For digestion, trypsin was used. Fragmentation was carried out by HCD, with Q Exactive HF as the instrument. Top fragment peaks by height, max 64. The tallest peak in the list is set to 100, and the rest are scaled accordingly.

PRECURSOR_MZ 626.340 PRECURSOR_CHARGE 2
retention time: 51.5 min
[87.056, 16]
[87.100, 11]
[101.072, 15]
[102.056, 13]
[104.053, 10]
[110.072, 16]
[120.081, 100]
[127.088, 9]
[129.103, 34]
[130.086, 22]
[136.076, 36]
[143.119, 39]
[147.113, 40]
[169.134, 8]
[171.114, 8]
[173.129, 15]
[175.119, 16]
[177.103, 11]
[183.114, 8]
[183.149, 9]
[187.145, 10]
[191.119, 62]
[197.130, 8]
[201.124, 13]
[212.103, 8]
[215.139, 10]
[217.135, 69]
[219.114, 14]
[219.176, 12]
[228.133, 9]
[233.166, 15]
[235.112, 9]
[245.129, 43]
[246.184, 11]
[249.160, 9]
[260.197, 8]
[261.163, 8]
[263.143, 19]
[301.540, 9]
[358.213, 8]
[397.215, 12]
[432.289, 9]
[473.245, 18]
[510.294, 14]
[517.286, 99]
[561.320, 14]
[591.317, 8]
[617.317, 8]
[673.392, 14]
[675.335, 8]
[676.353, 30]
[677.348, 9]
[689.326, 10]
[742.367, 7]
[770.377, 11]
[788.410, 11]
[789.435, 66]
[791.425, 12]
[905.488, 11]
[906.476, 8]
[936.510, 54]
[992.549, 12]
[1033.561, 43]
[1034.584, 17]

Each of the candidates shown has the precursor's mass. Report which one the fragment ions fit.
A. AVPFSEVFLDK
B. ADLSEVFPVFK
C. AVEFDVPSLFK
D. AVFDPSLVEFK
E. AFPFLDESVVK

E: AFPFLDESVVK. Matching the b and y ions to the spectrum gives 2 for A, 1 for B, 2 for C, 2 for D and 10 for E.

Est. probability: 0.99
Marked peaks: 102.056 = E immonium, 120.081 = F immonium, 129.103 = y1-H2O, 130.086 = y1-NH3, 147.113 = y1, 191.119 = a2, 217.135 = int. FP-CO, 219.114 = b2, 233.166 = int. FL-CO, 245.129 = int. FP, 246.184 = y2, 261.163 = int. FL, 358.213 = int. PFL, 432.289 = y4, 473.245 = int. PFLD, 517.286 = y9++, 561.320 = y5, 676.353 = y6, 789.435 = y7, 936.510 = y8, 1033.561 = y9